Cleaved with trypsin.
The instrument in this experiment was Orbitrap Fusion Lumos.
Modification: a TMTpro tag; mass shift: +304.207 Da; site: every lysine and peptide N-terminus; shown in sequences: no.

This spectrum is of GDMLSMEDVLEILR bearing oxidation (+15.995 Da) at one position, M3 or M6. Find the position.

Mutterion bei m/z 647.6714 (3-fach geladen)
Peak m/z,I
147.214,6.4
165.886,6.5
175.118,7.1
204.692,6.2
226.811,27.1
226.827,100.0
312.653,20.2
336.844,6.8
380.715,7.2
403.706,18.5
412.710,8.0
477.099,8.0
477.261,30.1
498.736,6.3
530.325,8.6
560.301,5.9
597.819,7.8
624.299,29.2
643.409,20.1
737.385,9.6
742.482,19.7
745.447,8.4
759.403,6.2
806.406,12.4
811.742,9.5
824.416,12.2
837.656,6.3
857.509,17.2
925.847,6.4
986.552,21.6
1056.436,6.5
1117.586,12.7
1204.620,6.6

The location is M3: GDM[Oxidation]LSMEDVLEILR. The signal assigned to b(3)+ at 624.299, b(5)+ at 824.416 and y(9)+ at 1117.586 is compatible with M3 and not with M6.

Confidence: 99%
Annotation: 175.118 (y(1)+), 530.325 (y(4)+), 643.409 (y(5)+), 742.482 (y(6)+), 857.509 (y(7)+), 986.552 (y(8)+), 1117.586 (y(9)+), 1204.620 (y(10)+), 477.261 (b(2)+), 624.299 (b(3)+), 737.385 (b(4)+), 824.416 (b(5)+), 560.301 (b(3)-CH4SO+), 806.406 (b(5)-H2O+)